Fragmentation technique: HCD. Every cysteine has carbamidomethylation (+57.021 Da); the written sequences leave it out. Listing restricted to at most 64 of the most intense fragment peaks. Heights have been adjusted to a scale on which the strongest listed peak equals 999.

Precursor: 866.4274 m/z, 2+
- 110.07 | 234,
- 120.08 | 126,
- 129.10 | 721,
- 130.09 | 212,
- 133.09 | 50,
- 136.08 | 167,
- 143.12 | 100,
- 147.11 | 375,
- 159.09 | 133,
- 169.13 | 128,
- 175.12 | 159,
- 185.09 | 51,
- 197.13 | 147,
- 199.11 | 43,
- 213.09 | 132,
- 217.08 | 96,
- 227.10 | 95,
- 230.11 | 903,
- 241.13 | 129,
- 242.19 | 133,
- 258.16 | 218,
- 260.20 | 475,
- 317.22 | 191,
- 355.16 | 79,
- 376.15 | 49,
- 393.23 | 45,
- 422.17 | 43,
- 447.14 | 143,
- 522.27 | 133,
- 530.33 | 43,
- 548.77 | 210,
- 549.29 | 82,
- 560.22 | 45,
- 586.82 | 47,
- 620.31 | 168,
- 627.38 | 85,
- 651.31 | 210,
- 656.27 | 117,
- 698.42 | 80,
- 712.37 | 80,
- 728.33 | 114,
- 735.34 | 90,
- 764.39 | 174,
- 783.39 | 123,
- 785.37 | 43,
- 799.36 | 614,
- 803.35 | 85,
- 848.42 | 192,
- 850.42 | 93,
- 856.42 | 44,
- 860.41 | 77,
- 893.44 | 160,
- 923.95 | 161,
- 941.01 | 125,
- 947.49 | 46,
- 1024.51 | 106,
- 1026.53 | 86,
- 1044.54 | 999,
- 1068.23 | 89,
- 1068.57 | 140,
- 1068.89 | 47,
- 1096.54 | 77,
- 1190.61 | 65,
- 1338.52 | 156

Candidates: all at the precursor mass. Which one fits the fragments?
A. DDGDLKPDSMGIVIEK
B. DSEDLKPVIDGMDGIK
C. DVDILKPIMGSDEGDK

Chosen: B (DSEDLKPVIDGMDGIK).

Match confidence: secure
Explained peaks: y10 = 1044.54, y1-18 = 129.10, y2 = 260.20, y1 = 147.11, y1-17 = 130.09, y8 = 848.42, y3 = 317.22, y6 = 620.31, b4 = 447.14, y2-18 = 242.19, b14-17^2 = 728.33, y7 = 735.34, y10-18 = 1026.53, y11^2 = 586.82, y9 = 947.49, b5 = 560.22, b7 = 785.37